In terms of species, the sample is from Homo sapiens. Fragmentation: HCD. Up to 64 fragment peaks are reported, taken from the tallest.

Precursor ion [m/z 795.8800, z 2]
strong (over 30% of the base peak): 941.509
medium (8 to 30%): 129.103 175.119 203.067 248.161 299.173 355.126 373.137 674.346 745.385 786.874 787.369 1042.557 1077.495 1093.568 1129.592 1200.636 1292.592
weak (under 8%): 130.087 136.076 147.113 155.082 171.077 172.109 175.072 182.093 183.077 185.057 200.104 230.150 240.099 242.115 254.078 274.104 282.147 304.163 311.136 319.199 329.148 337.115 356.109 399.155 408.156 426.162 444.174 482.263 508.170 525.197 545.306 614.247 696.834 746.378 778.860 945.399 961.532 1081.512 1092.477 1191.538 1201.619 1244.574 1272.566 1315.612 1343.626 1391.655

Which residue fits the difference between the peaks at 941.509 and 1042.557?
The step is 101.048; threonine (T) has residue mass 101.048 and matches it.

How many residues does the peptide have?
15 residues.

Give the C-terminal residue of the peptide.
Arginine [R].

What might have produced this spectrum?
DSSTASTPVAEQIER
Estimated probability: 90%

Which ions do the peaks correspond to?
175.119 y1
304.163 y2
545.306 y4
674.346 y5
745.385 y6
941.509 y8
1042.557 y9
1129.592 y10
1200.636 y11
203.067 b2
185.057 b2-H2O
373.137 b4-H2O
444.174 b5-H2O
175.072 a2
786.874 precursor-H2O^2+
787.369 precursor-NH3^2+
311.136 internal AEQ-H2O
329.148 internal AEQ

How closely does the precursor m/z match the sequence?
The calculated value is m/z 795.8839, and the resulting error is -4.9 ppm.